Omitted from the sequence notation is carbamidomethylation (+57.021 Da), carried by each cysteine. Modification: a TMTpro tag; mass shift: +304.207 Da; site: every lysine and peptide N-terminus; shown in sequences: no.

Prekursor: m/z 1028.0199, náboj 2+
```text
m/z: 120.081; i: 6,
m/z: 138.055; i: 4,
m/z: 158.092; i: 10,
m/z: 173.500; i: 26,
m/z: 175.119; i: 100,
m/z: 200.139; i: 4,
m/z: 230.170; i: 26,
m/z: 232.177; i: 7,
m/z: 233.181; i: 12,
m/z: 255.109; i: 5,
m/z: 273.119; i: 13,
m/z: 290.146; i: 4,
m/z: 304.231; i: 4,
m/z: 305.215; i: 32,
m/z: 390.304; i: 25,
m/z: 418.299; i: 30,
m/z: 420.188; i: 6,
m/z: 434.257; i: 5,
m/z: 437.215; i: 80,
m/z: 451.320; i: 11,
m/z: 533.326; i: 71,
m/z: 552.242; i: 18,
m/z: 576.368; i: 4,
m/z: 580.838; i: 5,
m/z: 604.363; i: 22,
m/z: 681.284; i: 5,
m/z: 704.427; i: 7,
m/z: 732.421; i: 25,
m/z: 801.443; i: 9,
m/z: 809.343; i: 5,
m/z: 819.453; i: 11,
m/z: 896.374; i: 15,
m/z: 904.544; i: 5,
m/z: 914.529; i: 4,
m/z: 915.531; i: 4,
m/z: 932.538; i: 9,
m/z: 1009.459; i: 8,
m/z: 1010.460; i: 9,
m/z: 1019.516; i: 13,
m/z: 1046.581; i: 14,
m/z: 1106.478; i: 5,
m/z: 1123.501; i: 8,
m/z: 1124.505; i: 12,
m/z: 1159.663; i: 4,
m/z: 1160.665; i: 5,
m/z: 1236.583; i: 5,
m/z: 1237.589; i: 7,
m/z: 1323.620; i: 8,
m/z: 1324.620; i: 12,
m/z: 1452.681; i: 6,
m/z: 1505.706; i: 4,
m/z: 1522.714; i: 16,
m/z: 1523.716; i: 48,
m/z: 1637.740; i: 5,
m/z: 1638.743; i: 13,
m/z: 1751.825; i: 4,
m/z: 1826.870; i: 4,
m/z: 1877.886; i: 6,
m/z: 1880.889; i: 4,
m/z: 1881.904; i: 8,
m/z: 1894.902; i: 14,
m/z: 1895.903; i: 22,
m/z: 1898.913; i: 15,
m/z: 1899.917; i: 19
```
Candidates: {"LDAQSLNLSQEDFDR": "very strong, 99%"}
Modified residues: only the fixed ones; Molecular formula: C81[13C]7H140N22[15N]2O32; Calculated monoisotopic mass: 2054.0241 Da; Precursor error: +0.6 ppm; Matched intensity: 68%; Bonds covered: 14 of 14; Protein's organism: Rattus norvegicus; Precursor neutral mass: 2054.025 Da; Order not shown by the fragments: none
Assigned peaks: 175.119 is y1, 290.146 is y2, 437.215 is y3, 552.242 is y4, 681.284 is y5, 809.343 is y6, 896.374 is y7, 1009.459 is y8, 1123.501 is y9, 1236.583 is y10, 1323.620 is y11, 1522.714 is y13, 1637.740 is y14, 418.299 is b1, 533.326 is b2, 604.363 is b3, 732.421 is b4, 819.453 is b5, 932.538 is b6, 1046.581 is b7, 1159.663 is b8, 158.092 is y1-NH3, 273.119 is y2-NH3, 420.188 is y3-NH3, 1106.478 is y9-NH3, 801.443 is b5-H2O, 914.529 is b6-H2O, 390.304 is a1, 576.368 is a3, 704.427 is a4, 904.544 is a6, 120.081 is immonium F, 305.215 is tag ion, 915.531 is b6-H2O isotope, 1010.460 is y8 isotope, 1160.665 is b8 isotope, 1237.589 is y10 isotope, 1324.620 is y11 isotope

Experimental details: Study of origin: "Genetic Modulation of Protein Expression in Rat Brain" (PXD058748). In terms of species, the sample is from Rattus norvegicus. Sample conditions: material: whole brain. Proteolysis was carried out with trypsin. Instrument and fragmentation method: Orbitrap Fusion, HCD.